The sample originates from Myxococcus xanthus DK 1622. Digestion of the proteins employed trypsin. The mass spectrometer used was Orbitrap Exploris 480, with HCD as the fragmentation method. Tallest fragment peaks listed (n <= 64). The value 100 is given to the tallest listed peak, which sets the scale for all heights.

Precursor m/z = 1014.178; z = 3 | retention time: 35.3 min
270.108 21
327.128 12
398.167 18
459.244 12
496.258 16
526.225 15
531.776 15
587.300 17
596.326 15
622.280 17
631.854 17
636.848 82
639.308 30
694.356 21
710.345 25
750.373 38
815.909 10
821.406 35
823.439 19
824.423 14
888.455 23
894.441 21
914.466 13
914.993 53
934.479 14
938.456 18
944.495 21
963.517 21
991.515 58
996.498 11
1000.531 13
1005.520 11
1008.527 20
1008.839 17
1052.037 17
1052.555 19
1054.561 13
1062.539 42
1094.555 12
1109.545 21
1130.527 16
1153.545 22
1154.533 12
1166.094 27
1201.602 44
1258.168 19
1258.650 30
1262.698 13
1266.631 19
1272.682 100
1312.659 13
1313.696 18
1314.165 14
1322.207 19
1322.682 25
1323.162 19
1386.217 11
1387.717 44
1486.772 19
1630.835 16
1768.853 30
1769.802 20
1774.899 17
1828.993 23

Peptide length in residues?
Its length is 30 residues.

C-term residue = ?
Arginine, symbol R.

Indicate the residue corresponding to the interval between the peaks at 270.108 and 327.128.
A difference of 57.020 is observed; it matches glycine (G), residue mass 57.021.

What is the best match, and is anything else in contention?
GPDGAQLALDSQLGSGSVDPLAGLAYQHFR
Confidence: confident
Other possibilities: -

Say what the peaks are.
b3: 270.11
b4: 327.13
b5: 398.17
y3: 459.24
y8^2+: 496.26
b6: 526.23
y9^2+: 531.78
y4: 587.30
b7-17: 622.28
y11^2+: 636.85
b7: 639.31
y12^2+: 694.36
b8: 710.35
y5: 750.37
y15^2+: 815.91
y6: 821.41
b9: 823.44
y7: 934.48
b10: 938.46
y18^2+: 944.50
y8: 991.52
y19^2+: 1008.53
y20^2+: 1052.04
y9: 1062.54
y21^2+: 1109.55
b12: 1153.55
y22^2+: 1166.09
y23^2+: 1201.60
y24^2+: 1258.17
b13: 1266.63
y11: 1272.68
y27^2+: 1386.22
y12: 1387.72
y13: 1486.77
y15: 1630.84
b19: 1768.85
y17: 1774.90

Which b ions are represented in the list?
b3, b4, b5, b6, b7, b8, b9, b10, b12, b13 and b19.

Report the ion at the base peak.
The ion at m/z 1272.682 is y11, corresponding to the last 11 residues (PLAGLAYQHFR), charge 1+.

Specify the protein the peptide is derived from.
Transporter (MXAN_6976, Q1CWY2), residues 118 to 147.

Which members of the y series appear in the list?
y3, y4, y5, y6, y7, y8, y9, y11, y12, y13, y15, y17, y18, y19, y20, y21, y22, y23, y24 and y27.